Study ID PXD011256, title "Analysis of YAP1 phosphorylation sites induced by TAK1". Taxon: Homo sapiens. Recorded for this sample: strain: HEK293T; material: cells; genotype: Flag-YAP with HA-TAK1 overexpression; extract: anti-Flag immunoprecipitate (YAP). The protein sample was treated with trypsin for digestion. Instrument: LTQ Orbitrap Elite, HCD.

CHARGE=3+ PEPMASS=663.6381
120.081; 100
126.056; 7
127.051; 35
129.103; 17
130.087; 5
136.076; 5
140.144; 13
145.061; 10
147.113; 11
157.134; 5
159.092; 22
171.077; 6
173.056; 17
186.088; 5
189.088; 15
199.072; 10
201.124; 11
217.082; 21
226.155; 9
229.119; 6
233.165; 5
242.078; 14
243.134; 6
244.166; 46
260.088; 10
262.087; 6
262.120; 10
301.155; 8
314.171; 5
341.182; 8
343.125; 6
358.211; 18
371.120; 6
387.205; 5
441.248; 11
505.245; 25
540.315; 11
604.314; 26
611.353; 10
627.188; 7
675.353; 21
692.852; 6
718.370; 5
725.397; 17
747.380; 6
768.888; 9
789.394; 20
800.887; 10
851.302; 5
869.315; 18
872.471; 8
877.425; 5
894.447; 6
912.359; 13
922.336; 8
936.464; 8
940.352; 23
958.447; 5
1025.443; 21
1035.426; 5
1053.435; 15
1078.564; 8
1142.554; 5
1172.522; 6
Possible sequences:
  GDSETDLEALFNAVM[Oxidation]NPK with a sodium ion in place of a proton (+21.982 Da) (unlocalised) - 90%
From protein: Transcriptional coactivator YAP1 (YAP1, P46937)
Residues: 59-76
Taxon: Homo sapiens
Precursor neutral mass: 1987.892 Da
Labelled peaks:
147.113	y1
244.166	y2
358.211	y3
505.245	y4
604.314	y5
675.353	y6
789.394	y7
936.464	y8
800.887	y14²⁺
173.056	b2
260.088	b3
627.188	b6
869.315	b8
940.352	b9
1053.435	b10
129.103	y1-H2O
130.087	y1-NH3
226.155	y2-H2O
341.182	y3-NH3
441.248	y4-CH4SO
540.315	y5-CH4SO
611.353	y6-CH4SO
725.397	y7-CH4SO
872.471	y8-CH4SO
768.888	y14-CH4SO²⁺
242.078	b3-H2O
371.120	b4-H2O
851.302	b8-H2O
922.336	b9-H2O
1035.426	b10-H2O
145.061	a2
912.359	a9
1025.443	a10
186.088	int. NA
189.088	int. SE-CO
199.072	int. SE-H2O
217.082	int. SE
243.134	int. LE
262.087	int. M[Oxidation]N
262.120	int. FN
314.171	int. LEA
120.081	imm F